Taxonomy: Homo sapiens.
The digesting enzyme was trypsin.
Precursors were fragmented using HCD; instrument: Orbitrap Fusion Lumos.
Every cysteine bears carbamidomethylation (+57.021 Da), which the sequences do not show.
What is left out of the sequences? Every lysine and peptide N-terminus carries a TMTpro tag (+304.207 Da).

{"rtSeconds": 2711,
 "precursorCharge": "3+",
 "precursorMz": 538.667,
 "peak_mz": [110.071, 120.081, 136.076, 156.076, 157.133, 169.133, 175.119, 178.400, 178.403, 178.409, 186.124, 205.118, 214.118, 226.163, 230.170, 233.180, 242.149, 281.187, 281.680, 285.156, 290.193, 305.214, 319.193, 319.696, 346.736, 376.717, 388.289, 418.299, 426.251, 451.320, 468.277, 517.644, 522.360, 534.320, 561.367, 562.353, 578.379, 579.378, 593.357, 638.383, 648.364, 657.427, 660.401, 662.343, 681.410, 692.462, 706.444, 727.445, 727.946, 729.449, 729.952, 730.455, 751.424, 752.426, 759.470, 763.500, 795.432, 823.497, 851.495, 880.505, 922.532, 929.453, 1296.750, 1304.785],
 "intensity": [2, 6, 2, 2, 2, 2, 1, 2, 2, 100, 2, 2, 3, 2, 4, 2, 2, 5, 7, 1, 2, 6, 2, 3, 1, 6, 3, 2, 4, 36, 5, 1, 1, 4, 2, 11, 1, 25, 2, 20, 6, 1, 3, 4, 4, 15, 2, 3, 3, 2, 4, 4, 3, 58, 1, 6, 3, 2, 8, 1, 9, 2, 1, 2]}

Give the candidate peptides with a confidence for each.
1. YAVNVALQK | 99%

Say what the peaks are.
b4 at 752.426, y1 at 451.320, y2 at 579.378, b3 at 638.383, y3 at 692.462, y2-NH3 at 562.353, b6 at 922.532, b5 at 851.495, y2-NH3++ at 281.680, cleaved tag at 305.214, y4 at 763.500, b1 at 468.277, int VN at 214.118, y2-H2O at 561.367, y2++ at 290.193, int LQ at 242.149, y1++ at 226.163, Y immonium at 136.076, int VN-CO at 186.124, a5 at 823.497, y3++ at 346.736, int AVN at 285.156

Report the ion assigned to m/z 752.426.
m/z 752.426 is assigned as b4, that is, the first 4 residues (YAVN), charge 1+.

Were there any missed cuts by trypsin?
No missed cleavages.

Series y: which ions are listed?
y1, y2, y3 and y4.

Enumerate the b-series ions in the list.
b1, b3, b4, b5 and b6.